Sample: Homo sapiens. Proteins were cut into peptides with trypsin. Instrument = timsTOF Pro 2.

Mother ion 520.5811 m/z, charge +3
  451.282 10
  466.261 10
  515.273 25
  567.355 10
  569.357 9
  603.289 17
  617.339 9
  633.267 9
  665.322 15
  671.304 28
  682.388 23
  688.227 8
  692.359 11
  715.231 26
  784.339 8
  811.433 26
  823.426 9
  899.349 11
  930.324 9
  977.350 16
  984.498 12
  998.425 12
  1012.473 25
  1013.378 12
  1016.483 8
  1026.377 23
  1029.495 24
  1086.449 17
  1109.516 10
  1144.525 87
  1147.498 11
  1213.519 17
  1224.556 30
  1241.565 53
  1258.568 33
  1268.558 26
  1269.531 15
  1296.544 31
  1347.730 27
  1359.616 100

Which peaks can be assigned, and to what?
y11 (1359.616), y9 (1144.525), y10 (1258.568), b11-18 (1296.544), y11-18^2 (671.304), y7 (811.433), y8-17 (1012.473), y8 (1029.495), y6 (682.388), y5 (567.355)

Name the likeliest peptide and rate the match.
SLTNDW(diox)EDHLAVK - probable, 90%

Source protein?
Heat shock protein HSP 90-alpha (HSP90AA1, P07900), residues 315 to 327; number of other genes with the same peptide: 1.